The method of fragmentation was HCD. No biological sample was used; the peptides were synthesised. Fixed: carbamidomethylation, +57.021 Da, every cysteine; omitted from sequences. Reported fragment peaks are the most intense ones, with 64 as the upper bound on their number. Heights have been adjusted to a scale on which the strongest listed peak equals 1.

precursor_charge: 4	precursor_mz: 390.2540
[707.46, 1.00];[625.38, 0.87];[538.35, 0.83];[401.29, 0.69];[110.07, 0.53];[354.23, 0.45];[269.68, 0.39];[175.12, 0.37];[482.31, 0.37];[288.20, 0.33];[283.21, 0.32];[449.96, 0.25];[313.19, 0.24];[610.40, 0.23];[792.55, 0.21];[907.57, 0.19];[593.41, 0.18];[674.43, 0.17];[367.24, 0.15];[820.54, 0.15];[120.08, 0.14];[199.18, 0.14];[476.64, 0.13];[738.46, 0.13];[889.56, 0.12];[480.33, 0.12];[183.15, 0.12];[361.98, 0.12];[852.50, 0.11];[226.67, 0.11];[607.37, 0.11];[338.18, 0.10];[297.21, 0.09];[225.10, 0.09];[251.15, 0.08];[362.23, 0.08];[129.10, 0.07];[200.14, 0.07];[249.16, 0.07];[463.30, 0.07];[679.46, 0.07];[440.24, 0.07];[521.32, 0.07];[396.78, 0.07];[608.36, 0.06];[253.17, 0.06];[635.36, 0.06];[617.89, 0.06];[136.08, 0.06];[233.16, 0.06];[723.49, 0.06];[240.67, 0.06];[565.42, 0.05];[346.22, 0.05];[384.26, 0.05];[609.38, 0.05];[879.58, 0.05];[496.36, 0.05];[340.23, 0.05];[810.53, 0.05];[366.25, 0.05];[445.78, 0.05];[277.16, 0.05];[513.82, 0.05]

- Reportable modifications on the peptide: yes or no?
  No, none to report.

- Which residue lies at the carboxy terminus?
  Arginine, written R.

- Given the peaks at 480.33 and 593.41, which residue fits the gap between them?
  The two peaks differ by 113.08; this matches leucine or isoleucine (L/I), residue mass 113.08.

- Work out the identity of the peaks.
  immonium H = 110.07, y1 = 175.12, a2 = 183.15, internal SH = 225.10, b4^2+ = 240.67, internal HL = 251.15, y4^2+ = 269.68, y2 = 288.20, b5^2+ = 297.21, y5^2+ = 313.19, internal ISH = 338.18, y12^4+ = 361.98, y12^4+ M+1 = 362.23, internal PLR = 367.24, y3-NH3 = 384.26, y3 = 401.29, y11^3+ = 449.96, b4-NH3 = 463.30, b4 = 480.33, y12^3+ = 482.31, internal LRLI = 496.36, y4-NH3 = 521.32, y4 = 538.35, a5 = 565.42, b5 = 593.41, y5-H2O = 607.37, y10-NH3^2+ = 609.38, y10^2+ = 617.89, y5 = 625.38, y11^2+ = 674.43, internal PLRLIN = 707.46, y6 = 738.46, a7 = 792.55, b7 = 820.54, y7 = 852.50

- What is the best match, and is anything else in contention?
  1) LPLRLINISHLIR, confident, 99%